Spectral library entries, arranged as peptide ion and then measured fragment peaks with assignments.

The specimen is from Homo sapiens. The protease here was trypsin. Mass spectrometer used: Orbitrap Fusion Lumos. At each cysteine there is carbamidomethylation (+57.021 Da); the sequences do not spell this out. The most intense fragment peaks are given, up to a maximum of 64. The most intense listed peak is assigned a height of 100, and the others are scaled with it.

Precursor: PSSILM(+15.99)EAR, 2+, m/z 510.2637
102.055 : 12 "immonium E"
120.081 : 19
129.102 : 75
136.075 : 12
147.113 : 23
157.097 : 44 "a2"
167.081 : 13 "b2-H2O"
173.128 : 11
175.119 : 26 "y1"
185.092 : 54 "b2"
195.113 : 34
197.128 : 13
201.123 : 14
212.140 : 21
215.139 : 19
243.134 : 12
246.156 : 21 "y2"
254.114 : 32 "b3-H2O"
272.124 : 26 "b3"
357.212 : 11 "a4"
367.197 : 11 "b4-H2O"
385.209 : 12 "b4"
396.230 : 36
409.717 : 12
417.563 : 47
417.897 : 26
433.205 : 18
460.752 : 15
478.765 : 35
480.484 : 15
480.737 : 21
484.991 : 11
488.761 : 13
501.759 : 16
502.250 : 13
512.212 : 15
512.290 : 18
522.239 : 13 "y4"
523.234 : 16
525.273 : 48
525.782 : 20
538.216 : 14
569.934 : 12
571.320 : 13 "y5-CH4SO"
572.327 : 18
589.791 : 14
597.610 : 13
633.311 : 39
635.317 : 29 "y5"
636.321 : 51
667.261 : 15
741.350 : 15
749.416 : 16
771.436 : 15 "y7-CH4SO"
772.440 : 38
779.393 : 11
780.348 : 12
798.862 : 15
835.434 : 16 "y7"
836.438 : 77
858.462 : 11
859.472 : 42
922.462 : 16 "y8"
923.469 : 100
Confidence: 99%

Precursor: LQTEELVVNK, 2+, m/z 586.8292
101.071 : 7 "immonium Q"
110.072 : 18
120.081 : 8
129.102 : 33 "y1-H2O"
130.087 : 8 "y1-NH3"
131.118 : 61
136.076 : 20
147.113 : 18 "y1"
166.061 : 12
175.119 : 18
191.118 : 7
201.124 : 13
208.096 : 14
214.155 : 8 "a2"
225.124 : 34 "b2-NH3"
226.119 : 13
231.098 : 10 "internal TE"
242.150 : 66 "b2"
244.130 : 12 "y2-NH3"
259.093 : 6 "internal EE"
261.156 : 49 "y2"
274.188 : 26
278.113 : 5
325.187 : 6 "b3-H2O"
329.125 : 8
342.205 : 6 "y6-H2O^2+"
343.199 : 10 "b3"
360.144 : 22
360.224 : 55 "y3"
372.177 : 7 "internal EEL"
384.231 : 6
403.231 : 15
455.217 : 6 "b4-NH3"
459.293 : 27 "y4"
471.173 : 9
473.225 : 27 "internal TEEL"
502.299 : 20
512.279 : 12
512.774 : 6
521.283 : 25 "y9-H2O^2+"
531.326 : 10
544.300 : 6
554.283 : 9
566.242 : 7
569.317 : 9
572.292 : 20
572.380 : 15 "y5"
577.296 : 5
577.801 : 7
578.316 : 7 "precursor-NH3^2+"
584.258 : 9 "b5-NH3"
601.370 : 9
630.401 : 7
637.331 : 13
671.377 : 6
683.312 : 5
701.419 : 22 "y6"
715.410 : 13
823.387 : 6
830.463 : 22 "y7"
843.472 : 7
850.432 : 6
931.510 : 100 "y8"
1042.544 : 16 "y9-NH3"
Confidence: 99%